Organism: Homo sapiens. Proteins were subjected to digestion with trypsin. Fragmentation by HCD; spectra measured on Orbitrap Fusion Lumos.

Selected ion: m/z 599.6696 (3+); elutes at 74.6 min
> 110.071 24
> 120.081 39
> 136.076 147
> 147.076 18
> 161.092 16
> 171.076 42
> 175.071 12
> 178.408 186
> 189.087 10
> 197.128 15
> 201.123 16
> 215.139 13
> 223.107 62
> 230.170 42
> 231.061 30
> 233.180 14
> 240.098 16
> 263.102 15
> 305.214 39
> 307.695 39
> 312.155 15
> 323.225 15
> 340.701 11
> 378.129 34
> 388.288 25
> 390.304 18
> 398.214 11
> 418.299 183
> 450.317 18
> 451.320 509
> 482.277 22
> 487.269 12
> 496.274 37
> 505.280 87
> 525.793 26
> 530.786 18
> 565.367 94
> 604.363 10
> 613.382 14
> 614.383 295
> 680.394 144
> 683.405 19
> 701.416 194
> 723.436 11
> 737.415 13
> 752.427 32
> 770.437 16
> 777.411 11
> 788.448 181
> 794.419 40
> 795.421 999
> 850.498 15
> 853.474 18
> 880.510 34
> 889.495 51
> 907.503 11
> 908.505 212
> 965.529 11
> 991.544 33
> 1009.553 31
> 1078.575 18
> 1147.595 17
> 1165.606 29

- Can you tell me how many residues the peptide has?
  10 residues.

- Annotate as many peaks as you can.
  immonium F	120.081
immonium Y	136.076
internal SS-CO	147.076
internal TS-CO	161.092
internal TS-H2O	171.076
internal SS	175.071
internal TS	189.087
internal LT-H2O	197.128
internal LT	215.139
internal DD	231.061
internal FD	263.102
tag ion	305.214
y2++	307.695
internal FDD	378.129
a1	390.304
b1	418.299
y1	451.320
b2	565.367
y2	614.383
b3	680.394
y3-H2O	683.405
y3	701.416
y4-H2O	770.437
b4-H2O	777.411
y4	788.448
b4	795.421
a5	880.510
y5	889.495
b5	908.505
b6-H2O	991.544
b6	1009.553
b7-H2O	1078.575
b8-H2O	1165.606

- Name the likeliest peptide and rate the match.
  (+304.21)-LFDDLTSSYK(+304.21)
Certainty: 99%